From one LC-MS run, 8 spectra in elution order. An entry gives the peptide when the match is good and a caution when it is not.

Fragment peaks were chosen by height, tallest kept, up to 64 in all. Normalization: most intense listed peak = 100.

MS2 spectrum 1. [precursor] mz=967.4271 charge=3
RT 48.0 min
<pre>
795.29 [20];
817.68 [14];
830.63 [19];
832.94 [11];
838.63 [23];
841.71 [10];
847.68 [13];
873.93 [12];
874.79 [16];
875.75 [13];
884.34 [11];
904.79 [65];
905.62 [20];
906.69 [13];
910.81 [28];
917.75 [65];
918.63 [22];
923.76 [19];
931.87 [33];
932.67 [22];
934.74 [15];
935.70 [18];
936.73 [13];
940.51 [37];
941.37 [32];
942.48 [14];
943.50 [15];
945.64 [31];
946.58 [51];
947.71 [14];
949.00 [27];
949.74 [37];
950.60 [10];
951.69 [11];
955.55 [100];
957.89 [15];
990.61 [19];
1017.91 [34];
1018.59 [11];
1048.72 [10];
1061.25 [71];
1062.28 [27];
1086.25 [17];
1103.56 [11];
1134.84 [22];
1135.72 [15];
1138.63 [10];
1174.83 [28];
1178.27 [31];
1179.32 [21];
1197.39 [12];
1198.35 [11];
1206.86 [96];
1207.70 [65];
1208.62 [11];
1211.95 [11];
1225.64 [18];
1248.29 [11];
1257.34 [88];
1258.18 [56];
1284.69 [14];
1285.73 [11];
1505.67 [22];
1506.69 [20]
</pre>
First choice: LGSETGSM(ox)SSISSAGEQ(deam)FHWQTQDGQK
Confidence: 35%
Also possible: LGSETGSM(ox)SSISSAGEQFHWQTQDGQ(deam)K [20%]; LGSETGSM(ox)SSISSAGEQFHWQ(deam)TQDGQK [15%]; LGSETGSM(ox)SSISSAGEQFHWQTQ(deam)DGQK [15%]
Measured neutral mass: 2899.259 Da
Assignments for the leading candidate:
<pre>
795.29 [20] (y13^2);
817.68 [14] (?);
830.63 [19] (?);
832.94 [11] (?);
838.63 [23] (?);
841.71 [10] (?);
847.68 [13] (?);
873.93 [12] (?);
874.79 [16] (?);
875.75 [13] (?);
884.34 [11] (?);
904.79 [65] (?);
905.62 [20] (?);
906.69 [13] (?);
910.81 [28] (?);
917.75 [65] (y16^2);
918.63 [22] (?);
923.76 [19] (?);
931.87 [33] (?);
932.67 [22] (?);
934.74 [15] (?);
935.70 [18] (?);
936.73 [13] (?);
940.51 [37] (?);
941.37 [32] (?);
942.48 [14] (?);
943.50 [15] (?);
945.64 [31] (?);
946.58 [51] (?);
947.71 [14] (?);
949.00 [27] (?);
949.74 [37] (?);
950.60 [10] (?);
951.69 [11] (?);
955.55 [100] (?);
957.89 [15] (?);
990.61 [19] (y8);
1017.91 [34] (y18^2);
1018.59 [11] (?);
1048.72 [10] (?);
1061.25 [71] (y19^2);
1062.28 [27] (?);
1086.25 [17] (?);
1103.56 [11] (?);
1134.84 [22] (?);
1135.72 [15] (?);
1138.63 [10] (?);
1174.83 [28] (?);
1178.27 [31] (y21^2);
1179.32 [21] (?);
1197.39 [12] (?);
1198.35 [11] (?);
1206.86 [96] (y22^2);
1207.70 [65] (?);
1208.62 [11] (?);
1211.95 [11] (?);
1225.64 [18] (?);
1248.29 [11] (?);
1257.34 [88] (y23^2);
1258.18 [56] (?);
1284.69 [14] (?);
1285.73 [11] (?);
1505.67 [22] (?);
1506.69 [20] (?)
</pre>

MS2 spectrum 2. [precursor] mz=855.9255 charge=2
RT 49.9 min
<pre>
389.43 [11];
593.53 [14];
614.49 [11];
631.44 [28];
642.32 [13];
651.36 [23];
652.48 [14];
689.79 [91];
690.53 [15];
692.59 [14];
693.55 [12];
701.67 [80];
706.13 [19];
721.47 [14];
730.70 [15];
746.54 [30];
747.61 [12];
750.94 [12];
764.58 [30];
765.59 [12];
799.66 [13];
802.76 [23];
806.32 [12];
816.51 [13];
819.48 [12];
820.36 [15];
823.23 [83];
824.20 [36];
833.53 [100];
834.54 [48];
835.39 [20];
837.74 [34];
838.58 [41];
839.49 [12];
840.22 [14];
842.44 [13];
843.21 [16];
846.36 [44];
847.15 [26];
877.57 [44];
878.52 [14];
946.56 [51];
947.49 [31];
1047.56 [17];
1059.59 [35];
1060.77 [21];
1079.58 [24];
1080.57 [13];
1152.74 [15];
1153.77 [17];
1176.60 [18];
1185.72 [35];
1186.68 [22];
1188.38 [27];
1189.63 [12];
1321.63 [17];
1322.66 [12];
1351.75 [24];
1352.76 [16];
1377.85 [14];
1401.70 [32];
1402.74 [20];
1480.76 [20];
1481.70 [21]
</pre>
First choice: TKEYELLSDELNQK via the M+1 peak
Confidence: 25%
Also possible: another sequence or form [75%]
Measured neutral mass: 1709.836 Da (M+1 peak)
Assignments:
<pre>
389.43 [11] (y3);
593.53 [14] (?);
614.49 [11] (?);
631.44 [28] (y5);
642.32 [13] (?);
651.36 [23] (b5);
652.48 [14] (?);
689.79 [91] (?);
690.53 [15] (?);
692.59 [14] (?);
693.55 [12] (?);
701.67 [80] (?);
706.13 [19] (?);
721.47 [14] (?);
730.70 [15] (?);
746.54 [30] (b6-18 or y6);
747.61 [12] (?);
750.94 [12] (?);
764.58 [30] (b6);
765.59 [12] (b6 13C);
799.66 [13] (?);
802.76 [23] (?);
806.32 [12] (?);
816.51 [13] (?);
819.48 [12] (?);
820.36 [15] (?);
823.23 [83] (?);
824.20 [36] (?);
833.53 [100] (y7);
834.54 [48] (y7 13C);
835.39 [20] (?);
837.74 [34] (?);
838.58 [41] (?);
839.49 [12] (?);
840.22 [14] (?);
842.44 [13] (?);
843.21 [16] (?);
846.36 [44] (p-18^2);
847.15 [26] (?);
877.57 [44] (b7);
878.52 [14] (b7 13C);
946.56 [51] (y8);
947.49 [31] (y8 13C);
1047.56 [17] (?);
1059.59 [35] (y9);
1060.77 [21] (y9 13C);
1079.58 [24] (b9);
1080.57 [13] (b9 13C);
1152.74 [15] (?);
1153.77 [17] (?);
1176.60 [18] (?);
1185.72 [35] (?);
1186.68 [22] (?);
1188.38 [27] (?);
1189.63 [12] (?);
1321.63 [17] (b11);
1322.66 [12] (b11 13C);
1351.75 [24] (y11);
1352.76 [16] (y11 13C);
1377.85 [14] (?);
1401.70 [32] (?);
1402.74 [20] (?);
1480.76 [20] (y12);
1481.70 [21] (y12 13C)
</pre>

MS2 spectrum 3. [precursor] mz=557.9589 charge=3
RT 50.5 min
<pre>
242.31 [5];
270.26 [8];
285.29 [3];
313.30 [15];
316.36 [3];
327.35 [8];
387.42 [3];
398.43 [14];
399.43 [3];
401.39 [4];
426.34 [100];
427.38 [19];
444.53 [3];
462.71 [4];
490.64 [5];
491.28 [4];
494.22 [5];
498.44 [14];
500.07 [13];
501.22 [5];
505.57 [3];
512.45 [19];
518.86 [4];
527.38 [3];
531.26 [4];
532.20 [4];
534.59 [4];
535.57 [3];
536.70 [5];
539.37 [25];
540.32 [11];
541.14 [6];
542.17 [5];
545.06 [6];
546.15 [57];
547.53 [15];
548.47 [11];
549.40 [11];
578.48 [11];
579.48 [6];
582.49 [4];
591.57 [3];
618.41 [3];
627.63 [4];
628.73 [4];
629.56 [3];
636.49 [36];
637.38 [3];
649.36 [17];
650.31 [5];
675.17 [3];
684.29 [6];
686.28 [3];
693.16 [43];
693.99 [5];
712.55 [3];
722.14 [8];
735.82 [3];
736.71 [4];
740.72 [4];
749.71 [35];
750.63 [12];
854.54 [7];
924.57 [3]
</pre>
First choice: SSLLDSAHLVASSTQR
Confidence: 99%
Calculated monoisotopic mass: 1670.8588 Da; Precursor mass error: -2.3 ppm; Measured neutral mass: 1670.855 Da
Assignments:
<pre>
242.31 [5] (?);
270.26 [8] (?);
285.29 [3] (?);
313.30 [15] (?);
316.36 [3] (?);
327.35 [8] (?);
387.42 [3] (?);
398.43 [14] (?);
399.43 [3] (?);
401.39 [4] (b4);
426.34 [100] (?);
427.38 [19] (?);
444.53 [3] (?);
462.71 [4] (?);
490.64 [5] (?);
491.28 [4] (y4);
494.22 [5] (?);
498.44 [14] (?);
500.07 [13] (y9^2 or y14^3);
501.22 [5] (?);
505.57 [3] (?);
512.45 [19] (b10^2);
518.86 [4] (?);
527.38 [3] (?);
531.26 [4] (?);
532.20 [4] (?);
534.59 [4] (?);
535.57 [3] (?);
536.70 [5] (?);
539.37 [25] (?);
540.32 [11] (?);
541.14 [6] (?);
542.17 [5] (?);
545.06 [6] (?);
546.15 [57] (?);
547.53 [15] (?);
548.47 [11] (?);
549.40 [11] (?);
578.48 [11] (y5);
579.48 [6] (?);
582.49 [4] (?);
591.57 [3] (?);
618.41 [3] (?);
627.63 [4] (?);
628.73 [4] (?);
629.56 [3] (?);
636.49 [36] (y12^2);
637.38 [3] (?);
649.36 [17] (y6);
650.31 [5] (y6 13C);
675.17 [3] (?);
684.29 [6] (?);
686.28 [3] (?);
693.16 [43] (y13^2);
693.99 [5] (?);
712.55 [3] (?);
722.14 [8] (?);
735.82 [3] (?);
736.71 [4] (?);
740.72 [4] (?);
749.71 [35] (y14^2 or b15^2);
750.63 [12] (?);
854.54 [7] (?);
924.57 [3] (b9)
</pre>

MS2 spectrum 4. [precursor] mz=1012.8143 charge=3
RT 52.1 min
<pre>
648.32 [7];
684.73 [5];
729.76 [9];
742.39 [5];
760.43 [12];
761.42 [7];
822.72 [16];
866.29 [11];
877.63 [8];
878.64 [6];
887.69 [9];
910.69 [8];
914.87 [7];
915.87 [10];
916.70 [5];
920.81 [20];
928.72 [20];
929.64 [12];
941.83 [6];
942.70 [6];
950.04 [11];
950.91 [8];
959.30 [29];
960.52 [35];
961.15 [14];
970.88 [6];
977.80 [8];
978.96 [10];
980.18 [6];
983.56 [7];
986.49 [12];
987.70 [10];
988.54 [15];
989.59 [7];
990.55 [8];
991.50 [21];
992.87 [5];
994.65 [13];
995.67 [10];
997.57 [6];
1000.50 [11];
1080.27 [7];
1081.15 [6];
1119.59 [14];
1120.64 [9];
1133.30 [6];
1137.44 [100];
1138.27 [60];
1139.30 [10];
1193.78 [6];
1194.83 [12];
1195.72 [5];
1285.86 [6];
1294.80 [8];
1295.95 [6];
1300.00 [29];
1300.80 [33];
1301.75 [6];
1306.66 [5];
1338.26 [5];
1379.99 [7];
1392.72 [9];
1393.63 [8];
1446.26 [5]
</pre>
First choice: YLPHHSAHASQLDADSWIENDSLSVDK via the M+1 peak
Confidence: 80%
Also possible: YLPHHSAHASQ(deam)LDADSWIENDSLSVDK [10%]; another sequence or form [10%]
Measured neutral mass: 3035.421 Da (M+1 peak)
Assignments for the leading candidate:
<pre>
648.32 [7] (?);
684.73 [5] (?);
729.76 [9] (b13^2);
742.39 [5] (?);
760.43 [12] (?);
761.42 [7] (?);
822.72 [16] (b15^2);
866.29 [11] (b16^2);
877.63 [8] (?);
878.64 [6] (?);
887.69 [9] (?);
910.69 [8] (?);
914.87 [7] (?);
915.87 [10] (?);
916.70 [5] (?);
920.81 [20] (y25^3);
928.72 [20] (?);
929.64 [12] (?);
941.83 [6] (?);
942.70 [6] (?);
950.04 [11] (b17-18^2);
950.91 [8] (?);
959.30 [29] (?);
960.52 [35] (?);
961.15 [14] (?);
970.88 [6] (?);
977.80 [8] (?);
978.96 [10] (?);
980.18 [6] (?);
983.56 [7] (?);
986.49 [12] (a9);
987.70 [10] (?);
988.54 [15] (y9-18);
989.59 [7] (y9-18 13C);
990.55 [8] (?);
991.50 [21] (?);
992.87 [5] (?);
994.65 [13] (?);
995.67 [10] (?);
997.57 [6] (?);
1000.50 [11] (?);
1080.27 [7] (b19^2);
1081.15 [6] (?);
1119.59 [14] (y10);
1120.64 [9] (y10 13C);
1133.30 [6] (?);
1137.44 [100] (b20^2);
1138.27 [60] (?);
1139.30 [10] (?);
1193.78 [6] (?);
1194.83 [12] (y22^2 or b21^2);
1195.72 [5] (?);
1285.86 [6] (?);
1294.80 [8] (b23^2);
1295.95 [6] (?);
1300.00 [29] (?);
1300.80 [33] (?);
1301.75 [6] (?);
1306.66 [5] (?);
1338.26 [5] (b24^2);
1379.99 [7] (?);
1392.72 [9] (y12);
1393.63 [8] (y12 13C);
1446.26 [5] (?)
</pre>

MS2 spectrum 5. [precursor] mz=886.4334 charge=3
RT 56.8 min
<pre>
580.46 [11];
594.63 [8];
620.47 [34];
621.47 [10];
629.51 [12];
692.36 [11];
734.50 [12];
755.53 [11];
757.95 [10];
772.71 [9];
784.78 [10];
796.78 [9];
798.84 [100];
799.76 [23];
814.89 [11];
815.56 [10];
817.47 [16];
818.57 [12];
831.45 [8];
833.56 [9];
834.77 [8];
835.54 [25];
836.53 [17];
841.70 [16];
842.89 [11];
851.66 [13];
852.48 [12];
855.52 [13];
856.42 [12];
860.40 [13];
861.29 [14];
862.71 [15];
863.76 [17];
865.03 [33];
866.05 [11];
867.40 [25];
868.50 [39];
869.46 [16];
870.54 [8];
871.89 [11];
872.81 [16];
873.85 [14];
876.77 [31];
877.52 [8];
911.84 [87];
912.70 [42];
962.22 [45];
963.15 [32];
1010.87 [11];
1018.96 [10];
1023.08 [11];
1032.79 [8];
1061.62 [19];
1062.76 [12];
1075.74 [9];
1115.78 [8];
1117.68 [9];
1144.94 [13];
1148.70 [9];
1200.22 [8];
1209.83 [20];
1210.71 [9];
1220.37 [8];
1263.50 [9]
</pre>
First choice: EQFDTLTPEPPVDPN(deam)QEVPPGPPR
Confidence: 55%
Also possible: EQFDTLTPEPPVDPNQ(deam)EVPPGPPR [25%]; EQFDTLTPEPPVDPNQEVPPGPPR via the M+1 peak [5%]; another sequence or form [15%]
Measured neutral mass: 2656.278 Da
Assignments for the leading candidate:
<pre>
580.46 [11] (?);
594.63 [8] (?);
620.47 [34] (y6);
621.47 [10] (?);
629.51 [12] (?);
692.36 [11] (?);
734.50 [12] (b6);
755.53 [11] (?);
757.95 [10] (?);
772.71 [9] (?);
784.78 [10] (?);
796.78 [9] (?);
798.84 [100] (y15^2);
799.76 [23] (?);
814.89 [11] (?);
815.56 [10] (?);
817.47 [16] (b7-18);
818.57 [12] (?);
831.45 [8] (y8-17);
833.56 [9] (?);
834.77 [8] (?);
835.54 [25] (b7);
836.53 [17] (b7 13C);
841.70 [16] (b15^2);
842.89 [11] (?);
851.66 [13] (?);
852.48 [12] (?);
855.52 [13] (?);
856.42 [12] (?);
860.40 [13] (?);
861.29 [14] (?);
862.71 [15] (?);
863.76 [17] (y16^2);
865.03 [33] (?);
866.05 [11] (?);
867.40 [25] (?);
868.50 [39] (?);
869.46 [16] (?);
870.54 [8] (?);
871.89 [11] (?);
872.81 [16] (?);
873.85 [14] (?);
876.77 [31] (?);
877.52 [8] (?);
911.84 [87] (y17^2);
912.70 [42] (?);
962.22 [45] (?);
963.15 [32] (?);
1010.87 [11] (?);
1018.96 [10] (?);
1023.08 [11] (?);
1032.79 [8] (?);
1061.62 [19] (b9);
1062.76 [12] (b9 13C);
1075.74 [9] (?);
1115.78 [8] (?);
1117.68 [9] (?);
1144.94 [13] (?);
1148.70 [9] (?);
1200.22 [8] (?);
1209.83 [20] (?);
1210.71 [9] (?);
1220.37 [8] (?);
1263.50 [9] (?)
</pre>

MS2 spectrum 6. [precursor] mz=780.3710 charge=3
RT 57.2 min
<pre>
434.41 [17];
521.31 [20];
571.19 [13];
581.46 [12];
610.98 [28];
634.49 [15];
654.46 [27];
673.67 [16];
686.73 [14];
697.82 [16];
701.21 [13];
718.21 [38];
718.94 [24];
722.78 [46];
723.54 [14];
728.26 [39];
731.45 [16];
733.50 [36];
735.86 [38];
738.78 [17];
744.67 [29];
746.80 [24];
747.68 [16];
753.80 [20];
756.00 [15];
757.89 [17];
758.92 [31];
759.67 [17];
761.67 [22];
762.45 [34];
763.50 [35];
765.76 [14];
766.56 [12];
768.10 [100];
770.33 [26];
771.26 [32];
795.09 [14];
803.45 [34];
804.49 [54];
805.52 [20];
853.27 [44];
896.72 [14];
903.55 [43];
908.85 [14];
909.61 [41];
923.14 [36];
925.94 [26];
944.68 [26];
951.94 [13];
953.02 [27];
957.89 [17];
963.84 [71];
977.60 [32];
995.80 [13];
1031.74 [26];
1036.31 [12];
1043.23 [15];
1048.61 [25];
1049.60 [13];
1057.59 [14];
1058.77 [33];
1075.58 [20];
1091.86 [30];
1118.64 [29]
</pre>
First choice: HKEEC(cam)LM(ox)FESGAVAVLSSAEK via the M+1 peak
Confidence: 99%
Calculated monoisotopic mass: 2337.0981 Da; Measured neutral mass: 2338.091 Da (M+1 peak)
Assignments:
<pre>
434.41 [17] (y4);
521.31 [20] (y5);
571.19 [13] (?);
581.46 [12] (?);
610.98 [28] (b9^2);
634.49 [15] (y6);
654.46 [27] (b10^2);
673.67 [16] (?);
686.73 [14] (?);
697.82 [16] (y14^2);
701.21 [13] (?);
718.21 [38] (b12^2);
718.94 [24] (?);
722.78 [46] (?);
723.54 [14] (?);
728.26 [39] (?);
731.45 [16] (?);
733.50 [36] (y7);
735.86 [38] (?);
738.78 [17] (?);
744.67 [29] (?);
746.80 [24] (?);
747.68 [16] (?);
753.80 [20] (?);
756.00 [15] (?);
757.89 [17] (?);
758.92 [31] (?);
759.67 [17] (?);
761.67 [22] (?);
762.45 [34] (?);
763.50 [35] (?);
765.76 [14] (?);
766.56 [12] (?);
768.10 [100] (b13^2);
770.33 [26] (?);
771.26 [32] (y15^2);
795.09 [14] (?);
803.45 [34] (b14^2);
804.49 [54] (y8);
805.52 [20] (y8 13C);
853.27 [44] (b15^2);
896.72 [14] (?);
903.55 [43] (y9);
908.85 [14] (?);
909.61 [41] (b16^2);
923.14 [36] (?);
925.94 [26] (?);
944.68 [26] (?);
951.94 [13] (?);
953.02 [27] (b17^2);
957.89 [17] (?);
963.84 [71] (?);
977.60 [32] (?);
995.80 [13] (?);
1031.74 [26] (?);
1036.31 [12] (?);
1043.23 [15] (?);
1048.61 [25] (?);
1049.60 [13] (?);
1057.59 [14] (?);
1058.77 [33] (?);
1075.58 [20] (?);
1091.86 [30] (?);
1118.64 [29] (y12)
</pre>

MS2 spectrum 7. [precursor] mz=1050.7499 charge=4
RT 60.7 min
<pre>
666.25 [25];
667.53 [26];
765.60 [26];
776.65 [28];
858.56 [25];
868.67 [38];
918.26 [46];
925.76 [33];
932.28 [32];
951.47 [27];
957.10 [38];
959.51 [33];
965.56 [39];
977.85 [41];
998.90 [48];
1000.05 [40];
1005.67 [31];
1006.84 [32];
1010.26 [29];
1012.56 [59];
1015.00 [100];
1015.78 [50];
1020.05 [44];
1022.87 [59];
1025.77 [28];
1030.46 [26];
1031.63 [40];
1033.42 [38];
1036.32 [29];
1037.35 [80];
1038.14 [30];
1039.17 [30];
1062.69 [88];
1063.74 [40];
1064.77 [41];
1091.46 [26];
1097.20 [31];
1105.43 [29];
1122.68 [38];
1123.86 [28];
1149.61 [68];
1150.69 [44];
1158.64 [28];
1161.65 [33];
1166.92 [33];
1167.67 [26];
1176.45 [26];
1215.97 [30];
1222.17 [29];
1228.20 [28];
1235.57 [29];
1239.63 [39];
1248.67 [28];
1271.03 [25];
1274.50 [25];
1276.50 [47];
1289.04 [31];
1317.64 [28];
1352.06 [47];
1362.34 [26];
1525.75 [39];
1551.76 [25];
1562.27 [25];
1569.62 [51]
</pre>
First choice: TAQALAQLAAQHSQSGSTTTSSWDM(ox)GSTTQSPSLVQYDLK via the M+1 peak
Confidence: 30%
Also possible: TAQALAQLAAQ(deam)HSQSGSTTTSSWDM(ox)GSTTQSPSLVQYDLK [20%]; TAQALAQLAAQHSQ(deam)SGSTTTSSWDM(ox)GSTTQSPSLVQYDLK [20%]; TAQ(deam)ALAQLAAQHSQSGSTTTSSWDM(ox)GSTTQSPSLVQYDLK [5%]; another sequence or form [25%]
Measured neutral mass: 4198.970 Da (M+1 peak)
Assignments for the leading candidate:
<pre>
666.25 [25] (y5);
667.53 [26] (?);
765.60 [26] (y6);
776.65 [28] (?);
858.56 [25] (?);
868.67 [38] (b9);
918.26 [46] (?);
925.76 [33] (?);
932.28 [32] (?);
951.47 [27] (?);
957.10 [38] (?);
959.51 [33] (?);
965.56 [39] (y8);
977.85 [41] (b20^2);
998.90 [48] (?);
1000.05 [40] (?);
1005.67 [31] (?);
1006.84 [32] (?);
1010.26 [29] (?);
1012.56 [59] (?);
1015.00 [100] (?);
1015.78 [50] (?);
1020.05 [44] (?);
1022.87 [59] (?);
1025.77 [28] (?);
1030.46 [26] (?);
1031.63 [40] (?);
1033.42 [38] (?);
1036.32 [29] (?);
1037.35 [80] (?);
1038.14 [30] (?);
1039.17 [30] (?);
1062.69 [88] (y9);
1063.74 [40] (y9 13C);
1064.77 [41] (b22^2);
1091.46 [26] (?);
1097.20 [31] (?);
1105.43 [29] (?);
1122.68 [38] (?);
1123.86 [28] (?);
1149.61 [68] (y10);
1150.69 [44] (y10 13C);
1158.64 [28] (?);
1161.65 [33] (?);
1166.92 [33] (?);
1167.67 [26] (?);
1176.45 [26] (?);
1215.97 [30] (?);
1222.17 [29] (?);
1228.20 [28] (?);
1235.57 [29] (?);
1239.63 [39] (?);
1248.67 [28] (?);
1271.03 [25] (?);
1274.50 [25] (?);
1276.50 [47] (?);
1289.04 [31] (b25^2);
1317.64 [28] (?);
1352.06 [47] (?);
1362.34 [26] (?);
1525.75 [39] (b30^2);
1551.76 [25] (?);
1562.27 [25] (?);
1569.62 [51] (b31^2)
</pre>

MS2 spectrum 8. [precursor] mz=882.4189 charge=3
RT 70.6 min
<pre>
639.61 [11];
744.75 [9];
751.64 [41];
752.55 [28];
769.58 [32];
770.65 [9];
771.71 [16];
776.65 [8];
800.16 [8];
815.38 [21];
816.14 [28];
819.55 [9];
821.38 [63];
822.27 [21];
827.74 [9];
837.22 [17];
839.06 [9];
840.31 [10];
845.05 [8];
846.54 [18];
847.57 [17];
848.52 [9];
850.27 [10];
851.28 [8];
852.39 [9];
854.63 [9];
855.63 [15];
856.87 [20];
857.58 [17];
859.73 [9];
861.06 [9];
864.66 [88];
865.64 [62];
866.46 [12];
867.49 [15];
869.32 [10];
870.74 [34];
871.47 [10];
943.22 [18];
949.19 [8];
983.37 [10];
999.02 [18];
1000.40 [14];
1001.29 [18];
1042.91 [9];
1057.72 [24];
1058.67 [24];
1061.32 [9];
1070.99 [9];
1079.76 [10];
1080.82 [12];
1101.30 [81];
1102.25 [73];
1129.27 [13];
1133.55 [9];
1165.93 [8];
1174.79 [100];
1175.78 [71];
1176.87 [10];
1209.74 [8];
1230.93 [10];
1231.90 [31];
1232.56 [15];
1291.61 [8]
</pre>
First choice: ALLFSNNSQELHPDPFQ(deam)AEDPFK
Confidence: 65%
Also possible: ALLFSNN(deam)SQELHPDPFQAEDPFK [15%]; ALLFSNNSQ(deam)ELHPDPFQAEDPFK [5%]; another sequence or form [15%]
Measured neutral mass: 2644.235 Da
Assignments for the leading candidate:
<pre>
639.61 [11] (?);
744.75 [9] (?);
751.64 [41] (?);
752.55 [28] (?);
769.58 [32] (?);
770.65 [9] (?);
771.71 [16] (y13^2);
776.65 [8] (?);
800.16 [8] (?);
815.38 [21] (?);
816.14 [28] (?);
819.55 [9] (?);
821.38 [63] (y21^3);
822.27 [21] (?);
827.74 [9] (?);
837.22 [17] (?);
839.06 [9] (?);
840.31 [10] (?);
845.05 [8] (?);
846.54 [18] (?);
847.57 [17] (?);
848.52 [9] (?);
850.27 [10] (?);
851.28 [8] (?);
852.39 [9] (?);
854.63 [9] (?);
855.63 [15] (?);
856.87 [20] (?);
857.58 [17] (?);
859.73 [9] (?);
861.06 [9] (?);
864.66 [88] (?);
865.64 [62] (?);
866.46 [12] (?);
867.49 [15] (?);
869.32 [10] (?);
870.74 [34] (?);
871.47 [10] (?);
943.22 [18] (?);
949.19 [8] (?);
983.37 [10] (?);
999.02 [18] (?);
1000.40 [14] (y17^2);
1001.29 [18] (?);
1042.91 [9] (?);
1057.72 [24] (y18^2);
1058.67 [24] (?);
1061.32 [9] (?);
1070.99 [9] (?);
1079.76 [10] (?);
1080.82 [12] (?);
1101.30 [81] (y19^2);
1102.25 [73] (?);
1129.27 [13] (?);
1133.55 [9] (?);
1165.93 [8] (?);
1174.79 [100] (y20^2);
1175.78 [71] (?);
1176.87 [10] (?);
1209.74 [8] (?);
1230.93 [10] (?);
1231.90 [31] (?);
1232.56 [15] (?);
1291.61 [8] (y11)
</pre>

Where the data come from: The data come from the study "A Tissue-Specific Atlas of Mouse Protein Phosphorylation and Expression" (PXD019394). Source organism: Mus musculus. Sample details: run type: fraction series; material: brain; extract: whole proteome, in-gel tryptic digest; fraction: 4. Protein cleavage by trypsin. The fragmentation method was CID, and the measurements were made on LTQ Orbitrap. Fragment m/z values are accurate only to about 0.5.